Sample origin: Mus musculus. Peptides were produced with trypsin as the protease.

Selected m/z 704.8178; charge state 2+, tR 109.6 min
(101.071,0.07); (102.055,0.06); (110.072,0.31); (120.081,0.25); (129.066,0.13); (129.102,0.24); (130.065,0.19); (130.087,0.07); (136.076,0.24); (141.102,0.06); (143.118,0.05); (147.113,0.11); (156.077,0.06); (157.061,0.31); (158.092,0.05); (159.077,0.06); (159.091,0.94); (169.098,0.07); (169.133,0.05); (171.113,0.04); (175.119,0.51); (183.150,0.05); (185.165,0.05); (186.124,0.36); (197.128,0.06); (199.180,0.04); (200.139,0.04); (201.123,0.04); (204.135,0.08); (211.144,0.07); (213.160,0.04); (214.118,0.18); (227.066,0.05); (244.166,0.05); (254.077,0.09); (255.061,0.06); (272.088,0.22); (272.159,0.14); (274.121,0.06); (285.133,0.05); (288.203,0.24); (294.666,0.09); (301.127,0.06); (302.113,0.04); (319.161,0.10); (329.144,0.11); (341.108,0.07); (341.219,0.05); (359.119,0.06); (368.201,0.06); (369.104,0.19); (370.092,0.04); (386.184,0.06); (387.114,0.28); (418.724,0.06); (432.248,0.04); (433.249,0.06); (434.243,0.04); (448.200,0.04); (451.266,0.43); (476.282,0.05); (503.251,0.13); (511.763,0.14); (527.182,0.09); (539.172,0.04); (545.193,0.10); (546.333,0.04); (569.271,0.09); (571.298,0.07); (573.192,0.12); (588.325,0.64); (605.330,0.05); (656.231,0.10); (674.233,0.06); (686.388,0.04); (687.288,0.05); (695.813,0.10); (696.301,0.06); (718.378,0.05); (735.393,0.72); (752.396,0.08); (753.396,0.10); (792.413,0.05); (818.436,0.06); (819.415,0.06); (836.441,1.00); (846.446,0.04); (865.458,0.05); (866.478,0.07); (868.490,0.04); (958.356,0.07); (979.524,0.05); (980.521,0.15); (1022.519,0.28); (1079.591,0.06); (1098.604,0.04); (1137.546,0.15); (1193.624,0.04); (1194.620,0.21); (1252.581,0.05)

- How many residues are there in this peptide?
  The peptide has 10 residues.

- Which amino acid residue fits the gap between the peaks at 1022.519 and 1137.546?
  Subtraction gives 115.027, which matches the residue mass of aspartate (D) (115.027).

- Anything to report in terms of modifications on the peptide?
  Yes, the following: formylation on the N-terminus.

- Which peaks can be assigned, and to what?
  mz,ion
175.119,y1
288.203,y2
451.266,y3
588.325,y4
735.393,y5
368.201,y5++
836.441,y6
418.724,y6++
1022.519,y7
511.763,y7++
1137.546,y8
569.271,y8++
1252.581,y9
157.061,b1
272.088,b2
387.114,b3
573.192,b4
158.092,y1-NH3
434.243,y3-NH3
571.298,y4-NH3
818.436,y6-H2O
819.415,y6-NH3
503.251,y7-NH3++
254.077,b2-H2O
255.061,b2-NH3
369.104,b3-H2O
370.092,b3-NH3
656.231,b5-H2O
129.066,a1
359.119,a3
695.813,p-H2O++
696.301,p-NH3++
285.133,int. FH
301.127,int. HY
302.113,int. DW
386.184,int. TFH
448.200,int. FHY
101.071,Q immonium
110.072,H immonium
120.081,F immonium
136.076,Y immonium
159.091,W immonium

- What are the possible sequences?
  (+27.99)-QDDWTFHYLR [90%]

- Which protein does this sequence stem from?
  NADH dehydrogenase [ubiquinone] 1 alpha subcomplex subunit 10, mitochondrial (Ndufa10, Q99LC3), residues 286 to 295.

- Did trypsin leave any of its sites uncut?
  None present.